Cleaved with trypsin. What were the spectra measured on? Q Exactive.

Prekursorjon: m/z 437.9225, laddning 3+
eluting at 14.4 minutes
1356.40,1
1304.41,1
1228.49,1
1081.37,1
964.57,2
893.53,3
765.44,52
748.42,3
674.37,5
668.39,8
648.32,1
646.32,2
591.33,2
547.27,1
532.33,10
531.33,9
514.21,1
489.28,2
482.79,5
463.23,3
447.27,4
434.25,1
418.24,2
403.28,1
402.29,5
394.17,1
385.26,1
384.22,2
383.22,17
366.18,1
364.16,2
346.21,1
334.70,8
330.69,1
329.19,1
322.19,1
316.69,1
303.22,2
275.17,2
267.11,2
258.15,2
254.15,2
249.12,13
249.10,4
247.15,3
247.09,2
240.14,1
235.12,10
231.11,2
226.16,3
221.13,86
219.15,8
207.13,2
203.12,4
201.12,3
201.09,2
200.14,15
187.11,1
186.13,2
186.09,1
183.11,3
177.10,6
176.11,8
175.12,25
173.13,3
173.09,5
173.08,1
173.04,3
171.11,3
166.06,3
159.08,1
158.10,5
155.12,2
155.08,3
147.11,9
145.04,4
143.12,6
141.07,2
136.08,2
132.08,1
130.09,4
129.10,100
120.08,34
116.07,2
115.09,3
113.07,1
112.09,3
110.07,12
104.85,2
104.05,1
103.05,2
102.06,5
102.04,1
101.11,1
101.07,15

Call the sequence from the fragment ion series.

The 3+ precursor ion, m/z 437.9225, has neutral mass 1310.746 Da.

y ladder, starting at 19.018 for water plus a proton, read from the C-terminus:
y1 175.12: +156.10 = R
y2 303.22: +128.10 = K
y3 402.29: +99.07 = V
y4 531.33: +129.04 = E
y5 668.39: +137.06 = H
y6 765.44: +97.05 = P
y7 893.53: +128.09 = K
y8 964.57: +71.04 = A
Mass difference, last y ion to MH+: 347.18 = a gap of unknown composition

What the steps support is [347.18]AKPHEVKR; they leave the rest open.

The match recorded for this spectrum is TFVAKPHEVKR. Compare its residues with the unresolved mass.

- TFV: calculated 347.185, observed 347.18
Peptide mass: 1310.746 Da (calculated).

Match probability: 0.99
Annotation:
* 101.11 = immonium K
* 102.06 = immonium E
* 110.07 = immonium H
* 112.09 = immonium R-NH3
* 120.08 = immonium F
* 143.12 = internal VA-CO
* 158.10 = y1-NH3
* 171.11 = internal VA
* 175.12 = y1
* 200.14 = internal AK
* 207.13 = internal PH-CO
* 219.15 = internal FV-CO
* 221.13 = a2
* 226.16 = internal KP
* 231.11 = b2-H2O
* 235.12 = internal PH
* 247.15 = internal FV
* 249.10 = internal HE-H2O
* 249.12 = b2
* 267.11 = internal HE
* 303.22 = y2
* 334.70 = y5^2
* 364.16 = internal PHE
* 383.22 = y6^2
* 385.26 = y3-NH3
* 402.29 = y3
* 447.27 = y7^2
* 463.23 = internal PHEV
* 482.79 = y8^2
* 531.33 = y4
* 532.33 = y9^2
* 591.33 = internal PHEVK
* 668.39 = y5
* 748.42 = y6-NH3
* 765.44 = y6
* 893.53 = y7
* 964.57 = y8